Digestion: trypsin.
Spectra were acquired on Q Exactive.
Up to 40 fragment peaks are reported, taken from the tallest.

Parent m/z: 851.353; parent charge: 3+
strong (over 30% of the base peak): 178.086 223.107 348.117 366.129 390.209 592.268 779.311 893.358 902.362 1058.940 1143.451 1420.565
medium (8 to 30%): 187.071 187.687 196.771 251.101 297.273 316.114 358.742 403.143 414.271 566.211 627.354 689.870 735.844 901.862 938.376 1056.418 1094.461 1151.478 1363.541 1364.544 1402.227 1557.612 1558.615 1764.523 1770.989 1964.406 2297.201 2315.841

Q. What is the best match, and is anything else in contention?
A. YSDAEIASSAHGGYSYGEDSDSGAR (confidence 99%)

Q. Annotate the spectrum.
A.
y4 390.209
y6 592.268
y9 893.358
y10 1056.418
y11 1143.451
y13 1363.541
y14 1420.565
y15 1557.612
y15 2+ 779.311
y18 2+ 901.862
y23 2+ 1151.478
b2 251.101
b3 366.129
b5 566.211
b3-H2O 348.117
a2 223.107
internal DA 187.071
internal DAE 316.114
internal SDAE 403.143
y18 2+ 13C 902.362
y13 13C 1364.544
y15 13C 1558.615

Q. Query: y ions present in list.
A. y4, y6, y9, y10, y11, y13, y14, y15, y18 and y23.

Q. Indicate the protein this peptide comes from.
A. Alpha-adducin (add1, A0A8P4FZW2), residues 406 to 430.

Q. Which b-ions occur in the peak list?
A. b2, b3 and b5.

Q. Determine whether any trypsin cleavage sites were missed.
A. No.